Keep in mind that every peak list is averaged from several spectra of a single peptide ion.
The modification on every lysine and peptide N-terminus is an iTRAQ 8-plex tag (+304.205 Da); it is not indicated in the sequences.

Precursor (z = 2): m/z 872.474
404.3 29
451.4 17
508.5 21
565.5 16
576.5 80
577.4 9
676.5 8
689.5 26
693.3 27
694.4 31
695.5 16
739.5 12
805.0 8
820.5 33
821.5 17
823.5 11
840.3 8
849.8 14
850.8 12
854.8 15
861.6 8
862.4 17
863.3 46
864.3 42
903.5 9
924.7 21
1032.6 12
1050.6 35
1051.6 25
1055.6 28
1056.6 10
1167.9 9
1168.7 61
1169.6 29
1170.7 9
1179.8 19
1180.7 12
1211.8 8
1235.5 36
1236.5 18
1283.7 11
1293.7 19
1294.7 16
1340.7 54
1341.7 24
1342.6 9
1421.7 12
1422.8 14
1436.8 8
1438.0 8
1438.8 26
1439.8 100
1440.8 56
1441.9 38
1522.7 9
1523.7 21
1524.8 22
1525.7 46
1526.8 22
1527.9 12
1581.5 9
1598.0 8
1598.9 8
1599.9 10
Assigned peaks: y(1) +K 451.4 | y(2) +N 565.5 | y(3) +E 694.4 | y(4) +E 823.5 | y(5) +T 924.7 | y(6) +M 1055.6 | y(7) +I 1168.7 | y(8) +D 1283.7 | y(9) +G 1340.7 | b(1) +V 404.3 | b(3) +GD 576.5 | b(4) +I 689.5 | b(5) +M 820.5 | b(7) +TE 1050.6 | b(8) +E 1179.8 | b(9) +N 1293.7 | b(6)-H2O 903.5 | b(7)-H2O 1032.6 | p-H2O^2 863.3 | b(3) M+1 577.4 | y(3) M+1 695.5 | b(5) M+1 821.5 | b(7) M+1 1051.6 | y(6) M+1 1056.6 | y(7) M+1 1169.6 | b(8) M+1 1180.7 | b(9) M+1 1294.7 | y(9) M+1 1341.7
Candidate sequences:
- VGDIMTEENK (confidence 99%)
Intensity explained: 50% | Backbone bonds with an ion: 9 of 9 | Species: Arabidopsis thaliana

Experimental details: Species sampled: Arabidopsis thaliana. The method of fragmentation was CID. Expect fragment mass errors of up to 0.5 m/z.